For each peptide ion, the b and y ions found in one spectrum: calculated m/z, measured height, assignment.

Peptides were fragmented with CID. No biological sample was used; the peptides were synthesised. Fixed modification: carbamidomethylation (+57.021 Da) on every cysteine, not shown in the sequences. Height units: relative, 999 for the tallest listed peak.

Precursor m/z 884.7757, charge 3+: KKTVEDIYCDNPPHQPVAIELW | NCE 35
1) 257.197 -> 1 <b2>
2) 318.181 -> 42 <y2>
3) 351.195 -> 2 <b6^2>
4) 358.245 -> 1 <b3>
5) 407.737 -> 1 <b7^2>
6) 447.224 -> 69 <y3>
7) 457.313 -> 3 <b4>
8) 489.269 -> 2 <b8^2>
9) 560.308 -> 14 <y4>
10) 569.284 -> 7 <b9^2>
11) 586.356 -> 6 <b5>
12) 595.322 -> 2 <y10^2>
13) 626.798 -> 45 <b10^2>
14) 631.345 -> 12 <y5>
15) 643.848 -> 20 <y11^2>
16) 683.819 -> 68 <b11^2>
17) 701.383 -> 32 <b6>
18) 730.413 -> 12 <y6>
19) 732.345 -> 25 <b12^2>
20) 758.383 -> 9 <y13^2>
21) 814.467 -> 19 <b7>
22) 827.466 -> 24 <y7>
23) 838.398 -> 55 <y14^2>
24) 849.401 -> 28 <b14^2>
25) 913.431 -> 53 <b15^2>
26) 919.930 -> 18 <y15^2>
27) 955.525 -> 11 <y8>
28) 961.957 -> 5 <b16^2>
29) 976.472 -> 19 <y16^2>
30) 977.530 -> 28 <b8>
31) 1011.491 -> 190 <b17^2>
32) 1033.986 -> 5 <y17^2>
33) 1047.010 -> 260 <b18^2>
34) 1092.584 -> 3 <y9>
35) 1098.507 -> 4 <y18^2>
36) 1103.552 -> 485 <b19^2>
37) 1137.561 -> 7 <b9>
38) 1148.041 -> 3 <y19^2>
39) 1189.636 -> 12 <y10>
40) 1198.565 -> 8 <y20^2>
41) 1224.615 -> 999 <b21^2>
42) 1252.588 -> 21 <b10>
43) 1262.612 -> 6 <y21^2>
44) 1286.689 -> 23 <y11>
45) 1366.631 -> 29 <b11>
46) 1400.732 -> 9 <y12>
47) 1463.683 -> 1 <b12>
48) 1515.759 -> 1 <y13>
49) 1560.736 -> 1 <b13>
50) 1675.790 -> 1 <y14>
51) 1697.795 -> 1 <b14>
52) 1825.854 -> 1 <b15>
53) 1838.853 -> 1 <y15>
54) 1951.937 -> 1 <y16>

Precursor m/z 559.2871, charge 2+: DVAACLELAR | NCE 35
1) 175.119 -> 108 <y1>
2) 215.103 -> 335 <b2>
3) 246.156 -> 210 <y2>
4) 286.140 -> 341 <b3>
5) 301.187 -> 47 <y5^2>
6) 357.177 -> 277 <b4>
7) 359.240 -> 270 <y3>
8) 381.202 -> 195 <y6^2>
9) 416.721 -> 75 <y7^2>
10) 452.239 -> 778 <y8^2>
11) 488.283 -> 363 <y4>
12) 501.774 -> 76 <y9^2>
13) 517.208 -> 207 <b5>
14) 601.367 -> 409 <y5>
15) 630.292 -> 224 <b6>
16) 759.334 -> 229 <b7>
17) 761.397 -> 910 <y6>
18) 832.435 -> 610 <y7>
19) 872.418 -> 251 <b8>
20) 903.472 -> 999 <y8>
21) 943.455 -> 338 <b9>
22) 1002.540 -> 2 <y9>

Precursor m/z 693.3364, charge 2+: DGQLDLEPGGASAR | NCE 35
1) 246.156 -> 5 <y2>
2) 301.114 -> 64 <b3>
3) 333.188 -> 35 <y3>
4) 372.685 -> 1 <y8^2>
5) 404.225 -> 13 <y4>
6) 414.198 -> 57 <b4>
7) 429.227 -> 1 <y9^2>
8) 461.247 -> 16 <y5>
9) 486.741 -> 1 <y10^2>
10) 518.268 -> 13 <y6>
11) 529.225 -> 77 <b5>
12) 543.283 -> 8 <y11^2>
13) 607.312 -> 27 <y12^2>
14) 615.321 -> 999 <y7>
15) 635.823 -> 11 <y13^2>
16) 642.309 -> 164 <b6>
17) 744.363 -> 299 <y8>
18) 771.352 -> 573 <b7>
19) 857.448 -> 152 <y9>
20) 868.405 -> 8 <b8>
21) 925.426 -> 11 <b9>
22) 972.474 -> 215 <y10>
23) 982.448 -> 12 <b10>
24) 1053.485 -> 42 <b11>
25) 1085.559 -> 91 <y11>
26) 1140.517 -> 10 <b12>
27) 1211.554 -> 9 <b13>
28) 1213.617 -> 1 <y12>

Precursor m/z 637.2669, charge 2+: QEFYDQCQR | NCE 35
1) 258.108 -> 96 <b2>
2) 296.137 -> 5 <y4^2>
3) 303.178 -> 94 <y2>
4) 405.177 -> 87 <b3>
5) 435.182 -> 196 <y6^2>
6) 463.208 -> 403 <y3>
7) 508.716 -> 424 <y7^2>
8) 568.240 -> 65 <b4>
9) 573.238 -> 29 <y8^2>
10) 591.267 -> 447 <y4>
11) 683.267 -> 113 <b5>
12) 706.294 -> 999 <y5>
13) 811.326 -> 33 <b6>
14) 869.357 -> 351 <y6>
15) 971.356 -> 21 <b7>
16) 1016.425 -> 322 <y7>
17) 1099.415 -> 24 <b8>
18) 1145.468 -> 17 <y8>

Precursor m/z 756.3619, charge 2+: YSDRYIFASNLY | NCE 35
1) 251.103 -> 1 <b2>
2) 295.165 -> 43 <y2>
3) 366.130 -> 2 <b3>
4) 409.208 -> 30 <y3>
5) 496.240 -> 67 <y4>
6) 508.745 -> 13 <b8^2>
7) 522.231 -> 17 <b4>
8) 567.277 -> 56 <y5>
9) 573.801 -> 7 <y9^2>
10) 609.283 -> 225 <b10^2>
11) 631.314 -> 2 <y10^2>
12) 665.825 -> 999 <b11^2>
13) 674.830 -> 6 <y11^2>
14) 685.294 -> 28 <b5>
15) 714.346 -> 209 <y6>
16) 798.378 -> 314 <b6>
17) 827.430 -> 17 <y7>
18) 945.446 -> 168 <b7>
19) 990.493 -> 8 <y8>
20) 1016.484 -> 257 <b8>
21) 1103.516 -> 95 <b9>
22) 1146.594 -> 5 <y9>
23) 1217.559 -> 100 <b10>
24) 1261.621 -> 6 <y10>
25) 1330.643 -> 18 <b11>
26) 1348.653 -> 1 <y11>

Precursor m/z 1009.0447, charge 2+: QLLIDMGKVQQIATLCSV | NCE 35
1) 355.234 -> 109 <b3>
2) 365.149 -> 327 <y3>
3) 468.318 -> 98 <b4>
4) 478.233 -> 152 <y4>
5) 579.281 -> 402 <y5>
6) 583.345 -> 143 <b5>
7) 650.318 -> 424 <y6>
8) 652.356 -> 55 <y12^2>
9) 684.389 -> 73 <b12^2>
10) 714.385 -> 207 <b6>
11) 717.876 -> 77 <y13^2>
12) 719.908 -> 87 <b13^2>
13) 763.402 -> 290 <y7>
14) 770.432 -> 295 <b14^2>
15) 771.407 -> 173 <b7>
16) 775.389 -> 90 <y14^2>
17) 831.931 -> 104 <y15^2>
18) 888.473 -> 216 <y16^2>
19) 891.460 -> 543 <y8>
20) 899.502 -> 311 <b8>
21) 906.989 -> 493 <b16^2>
22) 950.505 -> 210 <b17^2>
23) 998.570 -> 237 <b9>
24) 1019.519 -> 104 <y9>
25) 1118.587 -> 138 <y10>
26) 1126.629 -> 414 <b10>
27) 1246.682 -> 214 <y11>
28) 1254.688 -> 341 <b11>
29) 1303.704 -> 225 <y12>
30) 1367.771 -> 999 <b12>
31) 1434.744 -> 207 <y13>
32) 1438.809 -> 728 <b13>
33) 1539.856 -> 320 <b14>
34) 1549.771 -> 206 <y14>
35) 1652.940 -> 518 <b15>
36) 1662.855 -> 65 <y15>
37) 1775.939 -> 53 <y16>
38) 1812.971 -> 10 <b16>

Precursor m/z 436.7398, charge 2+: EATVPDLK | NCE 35
1) 147.113 -> 10 <y1>
2) 201.087 -> 15 <b2>
3) 260.197 -> 30 <y2>
4) 302.135 -> 4 <b3>
5) 372.219 -> 1 <y7^2>
6) 375.224 -> 6 <y3>
7) 401.203 -> 7 <b4>
8) 472.277 -> 999 <y4>
9) 571.345 -> 18 <y5>
10) 613.283 -> 16 <b6>
11) 672.393 -> 33 <y6>
12) 726.367 -> 7 <b7>
13) 743.430 -> 1 <y7>

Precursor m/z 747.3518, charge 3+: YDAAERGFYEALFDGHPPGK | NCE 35
1) 268.153 -> 8 <y5^2>
2) 279.098 -> 45 <b2>
3) 296.664 -> 15 <y6^2>
4) 301.187 -> 68 <y3>
5) 350.135 -> 22 <b3>
6) 354.177 -> 6 <y7^2>
7) 382.172 -> 4 <b7^2>
8) 398.240 -> 619 <y4>
9) 421.172 -> 4 <b4>
10) 427.711 -> 93 <y8^2>
11) 484.253 -> 46 <y9^2>
12) 519.772 -> 76 <y10^2>
13) 535.299 -> 26 <y5>
14) 537.238 -> 22 <b9^2>
15) 584.293 -> 17 <y11^2>
16) 592.320 -> 188 <y6>
17) 601.759 -> 68 <b10^2>
18) 637.278 -> 251 <b11^2>
19) 665.825 -> 23 <y12^2>
20) 693.820 -> 121 <b12^2>
21) 706.315 -> 35 <b6>
22) 707.347 -> 380 <y7>
23) 739.359 -> 79 <y13^2>
24) 763.337 -> 7 <b7>
25) 767.354 -> 22 <b13^2>
26) 767.870 -> 22 <y14^2>
27) 824.868 -> 45 <b14^2>
28) 845.920 -> 42 <y15^2>
29) 853.378 -> 47 <b15^2>
30) 854.416 -> 623 <y8>
31) 910.405 -> 118 <b8>
32) 910.442 -> 118 <y16^2>
33) 921.908 -> 999 <b16^2>
34) 945.960 -> 22 <y17^2>
35) 967.500 -> 137 <y9>
36) 970.434 -> 96 <b17^2>
37) 981.479 -> 142 <y18^2>
38) 1038.537 -> 117 <y10>
39) 1038.992 -> 117 <y19^2>
40) 1073.469 -> 53 <b9>
41) 1167.579 -> 24 <y11>
42) 1202.511 -> 70 <b10>
43) 1273.548 -> 133 <b11>
44) 1330.643 -> 7 <y12>
45) 1386.632 -> 71 <b12>
46) 1533.701 -> 6 <b13>
47) 1534.733 -> 7 <y14>
48) 1648.728 -> 17 <b14>
49) 1705.749 -> 18 <b15>

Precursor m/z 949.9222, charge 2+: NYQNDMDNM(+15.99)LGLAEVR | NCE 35
1) 274.187 -> 131 <y2>
2) 278.114 -> 15 <b2>
3) 403.230 -> 401 <y3>
4) 406.172 -> 85 <b3>
5) 452.750 -> 3 <y8^2>
6) 474.267 -> 618 <y4>
7) 509.771 -> 4 <y9^2>
8) 520.215 -> 67 <b4>
9) 567.285 -> 5 <y10^2>
10) 587.351 -> 268 <y5>
11) 635.242 -> 110 <b5>
12) 644.373 -> 999 <y6>
13) 690.318 -> 29 <y12^2>
14) 757.457 -> 476 <y7>
15) 766.282 -> 56 <b6>
16) 811.369 -> 457 <y14^2>
17) 881.309 -> 170 <b7>
18) 892.901 -> 236 <y15^2>
19) 904.492 -> 215 <y8>
20) 995.352 -> 52 <b8>
21) 1018.535 -> 386 <y9>
22) 1133.562 -> 532 <y10>
23) 1142.388 -> 182 <b9>
24) 1255.472 -> 270 <b10>
25) 1264.602 -> 351 <y11>
26) 1312.493 -> 78 <b11>
27) 1379.629 -> 276 <y12>
28) 1425.577 -> 304 <b12>
29) 1493.672 -> 454 <y13>
30) 1496.615 -> 252 <b13>
31) 1621.731 -> 56 <y14>
32) 1625.657 -> 145 <b14>
33) 1724.725 -> 152 <b15>
34) 1784.794 -> 1 <y15>